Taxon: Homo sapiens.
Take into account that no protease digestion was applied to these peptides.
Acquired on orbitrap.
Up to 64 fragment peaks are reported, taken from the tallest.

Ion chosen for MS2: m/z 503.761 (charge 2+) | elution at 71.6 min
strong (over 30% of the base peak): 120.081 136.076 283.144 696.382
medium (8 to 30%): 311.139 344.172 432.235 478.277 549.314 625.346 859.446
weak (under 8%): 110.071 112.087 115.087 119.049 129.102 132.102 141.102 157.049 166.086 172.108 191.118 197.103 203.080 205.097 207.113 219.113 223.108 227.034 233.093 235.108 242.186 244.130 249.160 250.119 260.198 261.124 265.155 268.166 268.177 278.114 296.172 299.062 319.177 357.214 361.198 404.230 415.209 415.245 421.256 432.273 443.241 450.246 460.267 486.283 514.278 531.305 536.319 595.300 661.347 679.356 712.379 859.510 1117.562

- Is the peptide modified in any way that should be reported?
  No.

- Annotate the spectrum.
  120.081 [immonium F], 696.382 [y6], 136.076 [immonium Y], 283.144 [a2], 625.346 [y5], 859.446 [y7], 478.277 [y4], 432.235 [internal AFGR], 311.139 [b2], 191.118 [internal AF-CO], 219.113 [internal AF], 361.198 [internal FGR], 207.113 [internal YA-CO], 404.230 [y3-NH3], 112.087 [immonium R-NH3], 265.155 [y2], 166.086 [y1], 421.256 [y3], 235.108 [internal YA], 460.267 [y4-H2O], 205.097 [internal FG], 679.356 [y6-NH3]

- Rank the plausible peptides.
  1. FYAFGRVF, 0.99